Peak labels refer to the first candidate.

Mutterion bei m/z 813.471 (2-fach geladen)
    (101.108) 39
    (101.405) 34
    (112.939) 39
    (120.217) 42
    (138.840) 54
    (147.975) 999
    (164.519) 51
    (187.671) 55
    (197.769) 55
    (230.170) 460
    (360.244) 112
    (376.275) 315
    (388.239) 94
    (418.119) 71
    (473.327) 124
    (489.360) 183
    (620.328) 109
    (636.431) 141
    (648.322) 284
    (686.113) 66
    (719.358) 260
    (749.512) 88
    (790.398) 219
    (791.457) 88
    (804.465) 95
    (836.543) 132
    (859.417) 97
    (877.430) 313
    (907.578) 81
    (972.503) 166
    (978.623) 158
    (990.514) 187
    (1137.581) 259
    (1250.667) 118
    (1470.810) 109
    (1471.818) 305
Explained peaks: y1 +K(+229.16) = 376.275, y2 +L = 489.360, y3 +F = 636.431, y4 +L = 749.512, y5 +S = 836.543, y6 +A = 907.578, y7 +A = 978.623, b2 +(+229.16)-GT = 388.239, b4 +ME = 648.322, b5 +A = 719.358, b6 +A = 790.398, b7 +S = 877.430, b8 +L = 990.514, b9 +F = 1137.581, b10 +L = 1250.667, b7-H2O = 859.417, b8-H2O = 972.503, a2 = 360.244, a4 = 620.328, precursor-H2O++ = 804.465, whole tag = 230.170
Likeliest peptide: (+229.16)-GTMEAASLFLK(+229.16), 0.99
Modified residues: a TMT 6/10/11-plex tag on the N-terminus and a TMT 6/10/11-plex tag on K11
Formula: C68[13C]8H126N14[15N]2O20S
Calculated monoisotopic mass: 1624.9264 Da
Cleavages seen: 8 of 10

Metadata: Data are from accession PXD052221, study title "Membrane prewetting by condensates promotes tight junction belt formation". Organism: Canis lupus familiaris. Time-resolved APEX2 proximity proteomics of ZO-1 in MDCK-II cells after a calcium switch, to follow how tight junction composition changes during belt assembly. Samples are compared with the calcium-depleted state (time zero) using TMT10plex labelling. The sample: strain: MDCK-II. The protease used was trypsin. Recorded on Orbitrap Fusion Lumos.